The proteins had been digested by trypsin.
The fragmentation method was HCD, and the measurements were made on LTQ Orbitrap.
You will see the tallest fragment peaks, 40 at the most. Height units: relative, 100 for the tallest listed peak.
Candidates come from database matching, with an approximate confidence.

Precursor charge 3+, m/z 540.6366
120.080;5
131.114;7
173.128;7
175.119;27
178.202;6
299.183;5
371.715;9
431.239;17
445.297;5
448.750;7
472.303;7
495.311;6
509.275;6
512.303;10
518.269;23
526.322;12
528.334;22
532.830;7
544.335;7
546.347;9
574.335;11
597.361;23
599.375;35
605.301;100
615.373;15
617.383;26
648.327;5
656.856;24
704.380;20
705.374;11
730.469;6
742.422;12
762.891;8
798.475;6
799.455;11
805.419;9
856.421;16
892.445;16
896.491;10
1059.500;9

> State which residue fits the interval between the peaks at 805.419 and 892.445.
Gap of 87.026 observed, consistent with residue mass 87.032 for serine (S).

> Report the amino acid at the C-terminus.
Arginine [R].

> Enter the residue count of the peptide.
16 residues in total.

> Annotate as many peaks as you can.
175.119  y1
431.239  y4
518.269  y5
526.322  b5-H2O
544.335  b5
597.361  b6-H2O
605.301  y6
615.373  b6
805.419  y8
892.445  y9

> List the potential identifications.
(me2)-VLTTTALSTVSSGAQR, probability 90%

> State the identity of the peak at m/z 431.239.
The peak at m/z 431.239 is assigned to y4, which represents the last 4 residues (GAQR), charge 1+.